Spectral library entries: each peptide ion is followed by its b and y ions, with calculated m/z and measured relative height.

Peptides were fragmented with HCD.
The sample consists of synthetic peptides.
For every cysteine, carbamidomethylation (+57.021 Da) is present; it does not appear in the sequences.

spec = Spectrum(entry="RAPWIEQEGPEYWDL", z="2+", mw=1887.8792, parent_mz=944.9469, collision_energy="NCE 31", ions={132.1019: (400, "y1"), 228.1455: (4399, "b2"), 247.1288: (1400, "y2"), 325.1983: (200, "b3"), 433.2082: (1899, "y3"), 505.7563: (200, "b8^2"), 511.2776: (2800, "b4"), 534.2671: (900, "b9^2"), 582.7935: (700, "b10^2"), 596.2715: (500, "y4"), 624.3616: (6201, "b5"), 647.3148: (2600, "b11^2"), 728.8464: (900, "b12^2"), 753.4042: (4600, "b6"), 821.8860: (2300, "b13^2"), 822.3668: (2200, "y6"), 879.3883: (1300, "y7"), 881.4628: (3799, "b7"), 1010.5054: (6699, "b8"), 1067.5269: (6201, "b9"), 1164.5796: (200, "b10"), 1293.6222: (10000, "b11"), 1456.6855: (7002, "b12"), 1642.7649: (400, "b13"), 1757.7919: (200, "b14")})

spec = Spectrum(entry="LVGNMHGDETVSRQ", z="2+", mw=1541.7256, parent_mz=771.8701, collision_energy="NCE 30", ions={147.0764: (555, "y1"), 213.1598: (1389, "b2"), 270.1812: (555, "b3"), 384.2242: (1111, "b4"), 390.2096: (1389, "y3"), 489.2780: (555, "y4"), 514.7414: (3611, "y9^2"), 580.2617: (1111, "y10^2"), 590.3256: (1111, "y5"), 637.2831: (1389, "y11^2"), 652.3235: (2778, "b6"), 665.7939: (10000, "y12^2"), 698.8355: (1389, "b13^2"), 715.3281: (3333, "y13^2"), 719.3682: (2222, "y6"), 824.3719: (833, "b8"), 834.3952: (1389, "y7"), 891.4166: (8335, "y8"), 953.4146: (278, "b9"), 1028.4756: (5835, "y9"), 1054.4623: (278, "b10"), 1153.5306: (278, "b11"), 1159.5160: (1389, "y10"), 1330.5804: (1945, "y12")})

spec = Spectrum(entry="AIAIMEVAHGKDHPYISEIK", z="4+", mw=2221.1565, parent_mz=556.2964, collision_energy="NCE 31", ions={147.1128: (2600, "y1"), 185.1284: (10000, "b2"), 256.1656: (2700, "b3"), 260.1969: (4800, "y2"), 389.2395: (100, "y3"), 425.2395: (3899, "y7^2"), 476.2715: (1100, "y4"), 493.7689: (600, "y8^2"), 531.9510: (800, "y14^3"), 545.2767: (200, "b15^3"), 551.2824: (200, "y9^2"), 574.9651: (1000, "y15^3"), 589.3555: (1000, "y5"), 615.3299: (500, "y10^2"), 618.6453: (5298, "y16^3"), 643.8406: (1899, "y11^2"), 656.3400: (2100, "y17^3"), 680.0190: (6899, "y18^3"), 712.3701: (3201, "y12^2"), 717.7137: (200, "y19^3"), 747.8886: (3401, "y13^2"), 752.4189: (1000, "y6"), 797.4229: (2400, "y14^2"), 849.4716: (3201, "y7"), 861.9441: (3301, "y15^2"), 927.4644: (5400, "y16^2"), 984.0064: (100, "y17^2"), 986.5306: (800, "y8"), 1019.5250: (200, "y18^2"), 1101.5575: (300, "y9"), 1286.6740: (600, "y11")})

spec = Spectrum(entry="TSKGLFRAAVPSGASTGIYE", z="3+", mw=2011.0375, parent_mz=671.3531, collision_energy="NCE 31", ions={148.0604: (3101, "y1"), 189.0870: (200, "b2"), 311.1237: (10000, "y2"), 466.7693: (200, "b9^2"), 516.3035: (700, "b10^2"), 564.8298: (200, "b11^2"), 608.3458: (200, "b12^2"), 636.8566: (800, "b13^2"), 672.3751: (1801, "b14^2"), 715.8912: (800, "b15^2"), 766.4150: (600, "b16^2"), 794.9257: (3701, "b17^2"), 851.4678: (1801, "b18^2"), 932.5312: (300, "b9"), 932.9995: (200, "b19^2"), 1031.5996: (2000, "b10"), 1272.7059: (200, "b13"), 1343.7430: (200, "b14"), 1588.8442: (200, "b17")})

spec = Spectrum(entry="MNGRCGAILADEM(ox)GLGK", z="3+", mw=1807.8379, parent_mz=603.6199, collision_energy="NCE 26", ions={147.1128: (200, "y1"), 204.1343: (1000, "y2"), 246.0907: (300, "b2"), 317.2183: (100, "y3"), 374.1549: (900, "b7^2"), 374.2398: (700, "y4"), 383.1760: (100, "y7^2"), 418.6945: (700, "y8^2"), 430.6969: (2500, "b8^2"), 459.2133: (100, "b4"), 475.2366: (1700, "y9^2"), 487.2390: (1400, "b9^2"), 521.2752: (800, "y5"), 522.7575: (300, "b10^2"), 531.7786: (200, "y10^2"), 580.2710: (300, "b11^2"), 650.3178: (1600, "y6"), 747.3025: (5400, "b7"), 765.3447: (6099, "y7"), 782.3845: (1600, "y15^2"), 836.3818: (10000, "y8"), 839.4060: (2300, "y16^2"), 860.3865: (7500, "b8"), 949.4659: (4500, "y9"), 973.4706: (1100, "b9"), 1044.5077: (300, "b10"), 1062.5499: (600, "y10")})

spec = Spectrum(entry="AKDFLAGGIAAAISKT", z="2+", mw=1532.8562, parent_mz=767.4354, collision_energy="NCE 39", ions={120.0655: (300, "y1"), 200.1394: (8101, "b2"), 248.1605: (6499, "y2"), 315.1663: (10000, "b3"), 335.1925: (6099, "y3"), 437.2451: (400, "b9^2"), 448.2766: (2300, "y4"), 462.2347: (3401, "b4"), 519.3137: (2500, "y5"), 575.3188: (2200, "b5"), 590.3508: (1200, "y6"), 600.3428: (400, "b13^2"), 646.3559: (2400, "b6"), 661.3879: (1500, "y7"), 760.3988: (2000, "b8"), 873.4828: (1801, "b9"), 888.5149: (1500, "y10"), 944.5200: (1801, "b10"), 959.5520: (1700, "y11"), 1015.5571: (1400, "b11"), 1072.6361: (600, "y12"), 1086.5942: (1400, "b12"), 1199.6783: (400, "b13"), 1219.7045: (300, "y13"), 1334.7314: (300, "y14")})

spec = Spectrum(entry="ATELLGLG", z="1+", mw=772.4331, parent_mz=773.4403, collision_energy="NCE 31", ions={173.0921: (2307, "b2"), 189.1234: (1428, "y2"), 246.1448: (1208, "y3"), 302.1347: (10000, "b3"), 359.2289: (1099, "y4"), 415.2187: (9888, "b4"), 528.3028: (1208, "b5"), 585.3243: (3076, "b6")})

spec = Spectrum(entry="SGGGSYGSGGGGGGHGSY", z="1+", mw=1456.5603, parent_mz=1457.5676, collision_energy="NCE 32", ions={463.1936: (8701, "y4"), 520.2150: (3000, "y5"), 577.2365: (4399, "y6"), 634.2579: (5898, "y7"), 691.2794: (6099, "y8"), 748.3009: (5400, "y9"), 805.3223: (9702, "y10"), 892.3544: (5200, "y11"), 949.3759: (9702, "y12"), 1112.4392: (3000, "y13"), 1132.4402: (10000, "b15"), 1189.4617: (5601, "b16"), 1199.4712: (1300, "y14"), 1256.4927: (1700, "y15"), 1276.4938: (5200, "b17"), 1313.5142: (2000, "y16")})

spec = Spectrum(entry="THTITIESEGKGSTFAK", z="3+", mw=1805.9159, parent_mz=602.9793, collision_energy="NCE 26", ions={147.1128: (704, "y1"), 218.1499: (282, "y2"), 239.1139: (4929, "b2"), 340.1616: (845, "b3"), 398.2216: (1127, "y8^2"), 398.7136: (141, "b7^2"), 506.2589: (1267, "y10^2"), 506.7509: (423, "b9^2"), 554.2933: (423, "b5"), 570.7802: (282, "y11^2"), 610.3195: (1267, "y6"), 627.3223: (423, "y12^2"), 627.8199: (282, "b12^2"), 667.3774: (282, "b6"), 677.8461: (2113, "y13^2"), 734.3881: (2534, "y14^2"), 784.9119: (10000, "y15^2"), 795.4359: (845, "y8"), 796.4199: (704, "b7"), 830.9125: (423, "b16^2"), 924.4785: (282, "y9"), 1011.5106: (704, "y10"), 1012.4946: (423, "b9"), 1140.5531: (282, "y11")})

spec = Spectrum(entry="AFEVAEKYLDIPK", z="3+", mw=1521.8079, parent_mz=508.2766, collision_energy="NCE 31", ions={147.1128: (1300, "y1"), 219.1128: (3999, "b2"), 244.1656: (10000, "y2"), 348.1554: (1200, "b3"), 357.2496: (2600, "y3"), 438.7631: (800, "y7^2"), 447.2238: (300, "b4"), 472.2766: (1000, "y4"), 503.2844: (700, "y8^2"), 518.2609: (100, "b5"), 538.8030: (3501, "y9^2"), 585.3607: (1100, "y5"), 588.3372: (4099, "y10^2"), 647.3035: (200, "b6"), 652.8585: (6201, "y11^2"), 726.3926: (2200, "y12^2"), 748.4240: (1500, "y6"), 876.5189: (900, "y7"), 938.4618: (100, "b8"), 1005.5615: (500, "y8"), 1076.5986: (900, "y9"), 1175.6670: (100, "y10")})